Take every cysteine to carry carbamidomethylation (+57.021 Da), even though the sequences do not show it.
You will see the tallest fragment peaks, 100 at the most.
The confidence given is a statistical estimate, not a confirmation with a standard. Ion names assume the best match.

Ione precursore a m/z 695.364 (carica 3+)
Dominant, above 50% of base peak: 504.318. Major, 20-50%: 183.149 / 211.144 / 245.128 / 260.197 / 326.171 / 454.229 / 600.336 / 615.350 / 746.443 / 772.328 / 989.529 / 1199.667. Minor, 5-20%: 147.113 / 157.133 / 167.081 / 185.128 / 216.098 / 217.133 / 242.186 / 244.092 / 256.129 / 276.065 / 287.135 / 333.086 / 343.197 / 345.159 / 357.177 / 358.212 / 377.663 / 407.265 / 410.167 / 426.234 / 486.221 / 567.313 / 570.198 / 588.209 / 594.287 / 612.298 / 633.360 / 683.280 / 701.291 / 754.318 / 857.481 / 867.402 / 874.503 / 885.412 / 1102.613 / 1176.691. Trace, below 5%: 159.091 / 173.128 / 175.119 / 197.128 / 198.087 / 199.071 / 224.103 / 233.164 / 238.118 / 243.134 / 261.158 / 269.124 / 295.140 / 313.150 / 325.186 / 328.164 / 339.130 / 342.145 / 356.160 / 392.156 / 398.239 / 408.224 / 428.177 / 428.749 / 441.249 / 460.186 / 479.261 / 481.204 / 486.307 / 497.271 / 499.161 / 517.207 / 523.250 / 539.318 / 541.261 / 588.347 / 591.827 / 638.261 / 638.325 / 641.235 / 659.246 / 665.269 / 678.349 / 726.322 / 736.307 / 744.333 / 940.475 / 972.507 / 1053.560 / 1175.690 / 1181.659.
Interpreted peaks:
147.113 → y1 +K
260.197 → y2 +L
407.265 → y3 +F
504.318 → y4 +P
633.360 → y5 +E
746.443 → y6 +L
874.503 → y7 +Q
989.529 → y8 +D
1102.613 → y9 +L
1199.667 → y10 +P
600.336 → y10++
185.128 → b2 +AL
345.159 → b3 +C
460.186 → b4 +D
517.207 → b5 +G
701.291 → b7 +PS
772.328 → b8 +A
885.412 → b9 +L
242.186 → y2-H2O
486.307 → y4-H2O
615.350 → y5-H2O
857.481 → y7-NH3
428.749 → y7-H2O++
972.507 → y8-NH3
1181.659 → y10-H2O
591.827 → y10-NH3++
683.280 → b7-H2O
754.318 → b8-H2O
867.402 → b9-H2O
157.133 → a2
744.333 → a8
183.149 → internal LP-CO
211.144 → internal LP
216.098 → internal DQ-CO
217.133 → internal PF-CO
233.164 → internal FL-CO
238.118 → internal PSA-H2O
243.134 → internal LE
244.092 → internal DQ
245.128 → internal PF
256.129 → internal PSA
261.158 → internal FL
276.065 → internal CD
313.150 → internal GPSA
326.171 → internal PLD
333.086 → internal CDG
357.177 → internal LDQ
358.212 → internal PFL
454.229 → internal PLDQ
486.221 → internal DQLE
567.313 → internal PLDQL
Possible peptides:
1. ALCDGPSALPLDQLEPFLK | 99%
Molecular formula: C94H150N22O29S; Calculated mass: 2083.0660 Da; Matched intensity: 80%; Bonds covered: 16 of 18; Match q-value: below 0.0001; Protein: 2-dehydro-3-deoxyphosphooctonate aldolase (kdsA, B6EHH9); Residues: 248-266; Species: Aliivibrio salmonicida; Measured neutral mass: 2083.070 Da; Stretches of unproven order: A1-L2, P6-S7

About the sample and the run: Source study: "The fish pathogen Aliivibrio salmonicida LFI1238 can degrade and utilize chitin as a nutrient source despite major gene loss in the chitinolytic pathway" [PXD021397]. Species sampled: Aliivibrio salmonicida LFI1238. The study tests whether the fish pathogen Aliivibrio salmonicida LFI1238 can degrade and use chitin despite gene decay in its chitinolytic pathway. Proteomics was done on cultures grown on beta-chitin as the sole carbon source, split into supernatant, cell pellet and substrate-bound fractions, to detect the chitinase and lytic polysaccharide monooxygenases. Digestion: trypsin. Fragmentation: HCD; instrument: Q Exactive.